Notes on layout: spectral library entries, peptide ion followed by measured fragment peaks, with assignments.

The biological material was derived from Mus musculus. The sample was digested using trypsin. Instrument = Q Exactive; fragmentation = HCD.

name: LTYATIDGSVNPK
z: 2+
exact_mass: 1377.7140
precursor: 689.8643
mz: [101.071, 102.055, 110.071, 120.081, 129.102, 133.061, 136.076, 143.118, 147.113, 165.040, 175.118, 185.165, 187.145, 197.128, 201.122, 213.159, 215.139, 216.098, 237.123, 244.165, 272.171, 341.183, 358.209, 601.331, 672.356, 716.352, 717.360, 762.387, 930.479, 1006.440, 1164.585]
intensity: [18, 12, 10, 16, 48, 12, 100, 19, 40, 9, 12, 13, 12, 14, 10, 13, 36, 10, 10, 29, 11, 13, 11, 12, 16, 12, 13, 10, 32, 11, 11]
ion: [null, null, null, null, "y(1)-H2O+", null, "imm Y", null, "y(1)+", null, null, null, "a(2)+", "b(2)-H2O+", null, null, "b(2)+", null, null, "y(2)+", null, "y(3)-NH3+", "y(3)+", "y(6)+", null, "y(7)+", null, null, "y(9)+", null, "y(11)+"]
P(correct): 0.99

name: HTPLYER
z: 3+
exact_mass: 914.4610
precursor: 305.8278
mz: [102.055, 104.071, 110.071, 112.087, 113.071, 115.087, 116.071, 119.049, 120.081, 127.086, 129.102, 130.086, 136.076, 143.118, 147.113, 154.061, 154.589, 158.092, 159.113, 162.066, 166.098, 167.093, 171.076, 173.128, 175.119, 183.112, 190.144, 195.088, 197.128, 197.164, 207.112, 211.118, 223.082, 227.102, 231.124, 239.114, 252.098, 257.642, 265.117, 269.123, 274.129, 275.113, 277.129, 286.151, 287.135, 288.202, 292.141, 293.113, 294.155, 304.161, 336.167, 342.153, 375.197, 403.242, 415.210, 431.240, 441.224, 449.255, 450.198, 456.255, 467.225, 524.260, 542.270, 583.300]
intensity: [8, 6, 61, 8, 4, 6, 15, 10, 40, 4, 22, 14, 100, 11, 18, 6, 19, 15, 9, 37, 7, 32, 5, 4, 88, 4, 27, 12, 5, 4, 4, 7, 8, 5, 4, 40, 4, 4, 10, 11, 4, 42, 7, 21, 13, 4, 7, 5, 35, 67, 6, 10, 21, 5, 10, 5, 13, 7, 4, 4, 65, 4, 4, 4]
ion: ["imm E", null, "imm H", "imm R-NH3", null, null, null, null, null, null, null, null, "imm Y", null, null, null, null, "y(1)-NH3+", null, null, null, null, null, null, "y(1)+", null, null, null, null, null, null, "a(2)+", null, null, null, "b(2)+", null, null, "YE-CO internal", null, null, null, null, "y(2)-H2O+", "y(2)-NH3+", null, null, "YE internal", null, "y(2)+", "b(3)+", null, null, null, null, "b(4)-H2O+", null, "b(4)+", "y(3)-NH3+", null, "y(3)+", null, null, null]
P(correct): 0.95